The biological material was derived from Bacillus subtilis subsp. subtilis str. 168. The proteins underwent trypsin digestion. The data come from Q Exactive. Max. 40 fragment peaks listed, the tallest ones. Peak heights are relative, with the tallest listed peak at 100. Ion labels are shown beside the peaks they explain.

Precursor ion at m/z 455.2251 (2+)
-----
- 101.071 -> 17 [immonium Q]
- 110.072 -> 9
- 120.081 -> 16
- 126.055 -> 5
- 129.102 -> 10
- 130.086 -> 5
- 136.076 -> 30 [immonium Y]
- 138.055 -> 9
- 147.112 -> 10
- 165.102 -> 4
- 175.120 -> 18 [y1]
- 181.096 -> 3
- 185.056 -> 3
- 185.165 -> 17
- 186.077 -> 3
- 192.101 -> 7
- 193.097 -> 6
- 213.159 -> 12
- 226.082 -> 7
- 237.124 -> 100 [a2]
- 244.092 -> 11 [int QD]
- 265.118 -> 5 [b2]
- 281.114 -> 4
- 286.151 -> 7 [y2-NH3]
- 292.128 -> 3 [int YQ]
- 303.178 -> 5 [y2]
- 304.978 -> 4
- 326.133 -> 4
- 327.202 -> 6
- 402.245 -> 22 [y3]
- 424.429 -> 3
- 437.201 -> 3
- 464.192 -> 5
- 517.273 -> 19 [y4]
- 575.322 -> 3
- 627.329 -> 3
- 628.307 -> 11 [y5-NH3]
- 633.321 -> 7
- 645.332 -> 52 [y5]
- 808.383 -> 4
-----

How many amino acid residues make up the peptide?
Length: 7 residues.

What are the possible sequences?
TYQDVQR
ID confidence: 99%

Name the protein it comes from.
Uncharacterized protein YwbO (ywbO, P39598), residues 149 to 155.